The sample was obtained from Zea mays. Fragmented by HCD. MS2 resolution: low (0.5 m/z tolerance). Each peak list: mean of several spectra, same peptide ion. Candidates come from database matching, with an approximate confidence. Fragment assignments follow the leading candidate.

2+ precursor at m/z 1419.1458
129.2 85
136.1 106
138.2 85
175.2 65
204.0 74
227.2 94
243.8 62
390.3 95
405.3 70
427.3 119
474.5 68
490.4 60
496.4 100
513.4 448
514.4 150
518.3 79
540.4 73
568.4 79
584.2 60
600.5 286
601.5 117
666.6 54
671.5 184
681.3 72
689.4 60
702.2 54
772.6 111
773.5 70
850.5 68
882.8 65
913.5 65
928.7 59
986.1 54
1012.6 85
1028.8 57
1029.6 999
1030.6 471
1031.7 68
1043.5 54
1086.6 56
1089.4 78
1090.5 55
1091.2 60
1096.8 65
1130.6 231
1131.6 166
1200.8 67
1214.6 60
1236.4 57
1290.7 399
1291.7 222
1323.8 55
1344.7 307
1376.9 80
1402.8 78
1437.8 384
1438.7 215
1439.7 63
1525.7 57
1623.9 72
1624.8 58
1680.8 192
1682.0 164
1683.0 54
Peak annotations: 175.2 is y1 | 513.4 is y4 | 600.5 is y5 | 671.5 is y6 | 772.6 is y7 | 1130.6 is y10 | 1290.7 is y11 | 1437.8 is y12 | 1623.9 is y13 | 1680.8 is y14 | 227.2 is b2 | 390.3 is b3 | 518.3 is b5 | 681.3 is b6 | 1214.6 is b11 | 496.4 is y4-NH3 | 490.4 is a5 | 1012.6 is y9-NH3 or b9-NH3 | 1029.6 is y9 or b9 | 136.1 is immonium Y | 514.4 is y4 13C | 601.5 is y5 13C | 773.5 is y7 13C | 1131.6 is y10 13C | 1291.7 is y11 13C | 1438.7 is y12 13C | 1624.8 is y13 13C | 1682.0 is y14 13C
Top hit: LIYAGYSC(+57.02)TQGWFC(+57.02)TPC(+57.02)TASPQLR
Probability correct: 99%
Modifications: carbamidomethylation on C8, carbamidomethylation on C14 and carbamidomethylation on C17
Matched intensity: 64%